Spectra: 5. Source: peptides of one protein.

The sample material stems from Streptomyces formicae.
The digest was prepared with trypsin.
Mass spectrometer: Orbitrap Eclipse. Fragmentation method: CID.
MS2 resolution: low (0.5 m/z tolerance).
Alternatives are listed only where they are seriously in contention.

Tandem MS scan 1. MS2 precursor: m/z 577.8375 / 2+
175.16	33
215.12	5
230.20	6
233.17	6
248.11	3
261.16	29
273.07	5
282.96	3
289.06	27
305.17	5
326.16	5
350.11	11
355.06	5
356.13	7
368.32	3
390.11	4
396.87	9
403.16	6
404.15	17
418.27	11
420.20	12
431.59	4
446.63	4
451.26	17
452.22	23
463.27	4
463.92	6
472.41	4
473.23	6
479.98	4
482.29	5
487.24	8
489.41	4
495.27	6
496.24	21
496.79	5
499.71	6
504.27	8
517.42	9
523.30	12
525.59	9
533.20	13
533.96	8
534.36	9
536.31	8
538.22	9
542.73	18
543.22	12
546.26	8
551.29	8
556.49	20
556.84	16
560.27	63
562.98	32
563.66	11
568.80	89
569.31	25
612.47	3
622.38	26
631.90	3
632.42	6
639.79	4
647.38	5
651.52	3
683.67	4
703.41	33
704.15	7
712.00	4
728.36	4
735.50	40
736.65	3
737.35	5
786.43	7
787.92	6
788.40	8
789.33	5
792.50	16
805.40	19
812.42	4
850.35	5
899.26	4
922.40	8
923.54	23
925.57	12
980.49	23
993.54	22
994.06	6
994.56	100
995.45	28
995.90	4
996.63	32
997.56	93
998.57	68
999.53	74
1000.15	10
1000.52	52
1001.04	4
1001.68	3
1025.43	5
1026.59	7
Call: [+304.2071]-FAVIGMGR
Est. probability: 99%
Alternative assignments: n/a
Labelled peaks: 175.16 y1+, 420.20 y4+, 533.20 y5+, 632.42 y6+, 703.41 y7+, 452.22 b1+, 523.30 b2+, 622.38 b3+, 735.50 b4+, 792.50 b5+, 923.54 b6+, 980.49 b7+, 215.12 y2-NH3+, 403.16 y4-NH3+, 495.27 a2+, 568.80 prec-H2O++, 736.65 b4+ isotope

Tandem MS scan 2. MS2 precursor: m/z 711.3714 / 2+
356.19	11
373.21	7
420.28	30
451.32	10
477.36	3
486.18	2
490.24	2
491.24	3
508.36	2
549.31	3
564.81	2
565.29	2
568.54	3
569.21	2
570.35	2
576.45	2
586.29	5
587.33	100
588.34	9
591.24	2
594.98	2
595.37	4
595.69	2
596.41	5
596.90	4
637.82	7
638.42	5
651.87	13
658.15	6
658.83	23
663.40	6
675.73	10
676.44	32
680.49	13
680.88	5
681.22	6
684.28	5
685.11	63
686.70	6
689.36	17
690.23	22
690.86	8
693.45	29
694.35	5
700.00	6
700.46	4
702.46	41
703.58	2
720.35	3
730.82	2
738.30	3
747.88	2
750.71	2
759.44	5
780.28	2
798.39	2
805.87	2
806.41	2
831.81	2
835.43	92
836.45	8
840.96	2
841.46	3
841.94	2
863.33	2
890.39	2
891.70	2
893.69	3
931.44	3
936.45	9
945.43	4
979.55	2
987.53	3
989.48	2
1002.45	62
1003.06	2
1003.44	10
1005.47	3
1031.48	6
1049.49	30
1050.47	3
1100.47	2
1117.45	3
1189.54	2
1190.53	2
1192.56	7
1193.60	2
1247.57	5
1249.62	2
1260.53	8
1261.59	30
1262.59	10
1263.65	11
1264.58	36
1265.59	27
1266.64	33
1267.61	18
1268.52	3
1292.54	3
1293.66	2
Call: [+304.2071]-DGWGDTLPTR
Est. probability: 99%
Alternative assignments: n/a
Labelled peaks: 373.21 y3+, 587.33 y5+, 759.44 y7+, 945.43 y8+, 1002.45 y9+, 420.28 b1+, 477.36 b2+, 663.40 b3+, 720.35 b4+, 835.43 b5+, 936.45 b6+, 1049.49 b7+, 1247.57 b9+, 356.19 y3-NH3+, 684.28 y6-H2O+, 1031.48 b7-H2O+, 588.34 y5+ isotope, 836.45 b5+ isotope, 1050.47 b7+ isotope

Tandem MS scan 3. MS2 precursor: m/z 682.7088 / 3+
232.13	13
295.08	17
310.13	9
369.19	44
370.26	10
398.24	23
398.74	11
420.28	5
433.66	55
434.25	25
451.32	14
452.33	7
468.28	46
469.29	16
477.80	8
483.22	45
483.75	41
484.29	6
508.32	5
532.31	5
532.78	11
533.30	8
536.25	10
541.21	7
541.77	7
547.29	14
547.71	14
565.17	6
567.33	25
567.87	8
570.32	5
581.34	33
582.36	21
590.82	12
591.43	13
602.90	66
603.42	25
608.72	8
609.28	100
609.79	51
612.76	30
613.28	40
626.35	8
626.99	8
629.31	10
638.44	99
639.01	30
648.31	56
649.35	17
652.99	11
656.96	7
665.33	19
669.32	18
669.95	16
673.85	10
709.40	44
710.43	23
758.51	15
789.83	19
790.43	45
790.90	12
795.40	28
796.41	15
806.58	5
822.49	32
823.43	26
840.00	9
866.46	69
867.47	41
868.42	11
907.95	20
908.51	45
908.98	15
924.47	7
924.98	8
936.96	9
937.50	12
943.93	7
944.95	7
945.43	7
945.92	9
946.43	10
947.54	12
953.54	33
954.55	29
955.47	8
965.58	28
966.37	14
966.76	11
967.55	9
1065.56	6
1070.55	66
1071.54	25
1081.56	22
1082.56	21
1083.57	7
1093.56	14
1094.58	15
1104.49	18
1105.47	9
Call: [+304.2071]-DVEFAVQMLQLVHGR
Est. probability: 99%
Alternative assignments: n/a
Labelled peaks: 232.13 y2+, 369.19 y3+, 468.28 y4+, 581.34 y5+, 709.40 y6+, 822.49 y7+, 953.54 y8+, 1081.56 y9+, 541.77 y9++, 590.82 y10++, 626.35 y11++, 420.28 b1+, 648.31 b3+, 795.40 b4+, 866.46 b5+, 965.58 b6+, 1093.56 b7+, 547.29 b7++, 613.28 b8++, 669.32 b9++, 789.83 b11++, 907.95 b13++, 936.96 b14++, 532.31 y9-H2O++, 947.54 b6-H2O+, 937.50 a6+, 370.26 y3+ isotope, 469.29 y4+ isotope, 649.35 b3+ isotope, 710.43 y6+ isotope, 796.41 b4+ isotope, 867.47 b5+ isotope

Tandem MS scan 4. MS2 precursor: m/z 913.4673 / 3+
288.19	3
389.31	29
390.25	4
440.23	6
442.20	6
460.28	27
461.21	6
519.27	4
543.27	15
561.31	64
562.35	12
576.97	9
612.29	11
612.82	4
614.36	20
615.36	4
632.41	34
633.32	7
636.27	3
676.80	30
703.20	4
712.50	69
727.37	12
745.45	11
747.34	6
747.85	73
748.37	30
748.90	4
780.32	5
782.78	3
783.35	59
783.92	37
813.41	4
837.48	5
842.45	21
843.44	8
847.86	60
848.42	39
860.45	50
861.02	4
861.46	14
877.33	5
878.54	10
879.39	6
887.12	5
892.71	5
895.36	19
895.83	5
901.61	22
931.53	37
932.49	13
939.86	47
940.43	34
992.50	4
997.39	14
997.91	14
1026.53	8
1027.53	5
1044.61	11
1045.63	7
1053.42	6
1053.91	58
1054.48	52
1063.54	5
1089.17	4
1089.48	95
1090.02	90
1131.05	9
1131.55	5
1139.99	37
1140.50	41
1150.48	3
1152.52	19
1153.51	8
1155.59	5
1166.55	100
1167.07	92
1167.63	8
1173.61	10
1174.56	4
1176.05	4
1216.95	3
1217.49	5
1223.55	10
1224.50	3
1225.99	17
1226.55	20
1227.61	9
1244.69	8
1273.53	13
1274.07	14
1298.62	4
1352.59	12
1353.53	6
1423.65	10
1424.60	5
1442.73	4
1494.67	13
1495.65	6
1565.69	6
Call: [+304.2071]-DVC[+57.0215]GTTDVAEAAAELADLATATLR
Est. probability: 99%
Alternative assignments: n/a
Labelled peaks: 288.19 y2+, 389.31 y3+, 460.28 y4+, 561.31 y5+, 632.41 y6+, 745.45 y7+, 860.45 y8+, 931.53 y9+, 1044.61 y10+, 1173.61 y11+, 1244.69 y12+, 519.27 b2+, 837.48 b5+, 1053.42 b7+, 1152.52 b8+, 576.97 b8++, 1223.55 b9+, 612.29 b9++, 1352.59 b10+, 676.80 b10++, 1423.65 b11+, 712.50 b11++, 1494.67 b12+, 747.85 b12++, 1565.69 b13+, 783.35 b13++, 847.86 b14++, 939.86 b16++, 997.39 b17++, 1053.91 b18++, 1089.48 b19++, 1140.50 b20++, 1225.99 b22++, 442.20 y4-H2O+, 543.27 y5-H2O+, 727.37 y7-H2O+, 842.45 y8-H2O+, 1026.53 y10-H2O+, 1155.59 y11-H2O+, 895.36 b15-H2O++, 1131.05 b20-H2O++, 1166.55 b21-H2O++, 390.25 y3+ isotope, 461.21 y4+ isotope, 562.35 y5+ isotope, 633.32 y6+ isotope, 932.49 y9+ isotope, 1027.53 y10-H2O+ isotope, 1045.63 y10+ isotope, 1153.51 b8+ isotope, 1174.56 y11+ isotope, 1224.50 b9+ isotope, 1353.53 b10+ isotope, 1424.60 b11+ isotope, 1495.65 b12+ isotope

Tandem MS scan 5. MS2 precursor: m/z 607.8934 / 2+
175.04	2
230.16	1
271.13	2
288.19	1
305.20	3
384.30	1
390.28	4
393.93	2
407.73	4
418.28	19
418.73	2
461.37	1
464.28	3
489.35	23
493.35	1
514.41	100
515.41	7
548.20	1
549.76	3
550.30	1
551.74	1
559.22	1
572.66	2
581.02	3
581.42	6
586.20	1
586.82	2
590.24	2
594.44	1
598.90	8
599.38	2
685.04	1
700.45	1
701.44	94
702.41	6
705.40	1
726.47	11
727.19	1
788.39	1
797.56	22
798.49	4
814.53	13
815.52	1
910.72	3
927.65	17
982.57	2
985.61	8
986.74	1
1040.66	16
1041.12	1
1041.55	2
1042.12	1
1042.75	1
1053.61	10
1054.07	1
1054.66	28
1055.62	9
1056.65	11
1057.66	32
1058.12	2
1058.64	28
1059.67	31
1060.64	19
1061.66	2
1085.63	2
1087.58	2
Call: [+304.2071]-LAPDLLLR
Est. probability: 99%
Alternative assignments: n/a
Labelled peaks: 175.04 y1+, 514.41 y4+, 726.47 y6+, 797.56 y7+, 418.28 b1+, 489.35 b2+, 701.44 b4+, 814.53 b5+, 927.65 b6+, 1040.66 b7+, 390.28 a1+, 598.90 prec-H2O++, 515.41 y4+ isotope, 702.41 b4+ isotope, 798.49 y7+ isotope, 815.52 b5+ isotope

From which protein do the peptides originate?
Bifunctional glutamine synthetase adenylyltransferase/adenylyl-removing enzyme (glnE, A0A291Q631).

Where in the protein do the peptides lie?
DVCGTTDVAEAAAELADLATATLR (175-198), DVEFAVQMLQLVHGR (382-396), LAPDLLLR (611-618), DGWGDTLPTR (721-730), FAVIGMGR (731-738).

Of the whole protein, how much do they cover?
65 of the 1014 residues, or 6%.